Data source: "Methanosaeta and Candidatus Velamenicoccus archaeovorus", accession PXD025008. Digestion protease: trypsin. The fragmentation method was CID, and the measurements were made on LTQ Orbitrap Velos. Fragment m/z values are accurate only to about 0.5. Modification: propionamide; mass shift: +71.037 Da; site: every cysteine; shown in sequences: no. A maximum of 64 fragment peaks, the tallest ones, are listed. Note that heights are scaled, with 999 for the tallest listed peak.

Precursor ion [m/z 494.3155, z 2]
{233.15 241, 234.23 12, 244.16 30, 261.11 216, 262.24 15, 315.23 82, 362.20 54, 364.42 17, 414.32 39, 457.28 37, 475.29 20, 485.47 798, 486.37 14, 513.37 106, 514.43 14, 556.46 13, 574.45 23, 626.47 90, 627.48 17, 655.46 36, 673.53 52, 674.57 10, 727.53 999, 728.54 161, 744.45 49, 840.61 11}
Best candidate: FITIVVAPK (99%)
Mods: none | Theoretical neutral mass: 986.6165 Da | Explained intensity: 97% | Backbone bonds with an ion: 6 of 8 | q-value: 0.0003 | Neutral mass: 986.616 Da
Fragment annotation:
244.16  y2
315.23  y3
414.32  y4
513.37  y5
626.47  y6
727.53  y7
261.11  b2
362.20  b3
475.29  b4
574.45  b5
673.53  b6
744.45  b7
457.28  b4-H2O
655.46  b6-H2O
233.15  a2
485.47  prec-H2O^2+
514.43  y5 iso1
627.48  y6 iso1
674.57  b6 iso1
728.54  y7 iso1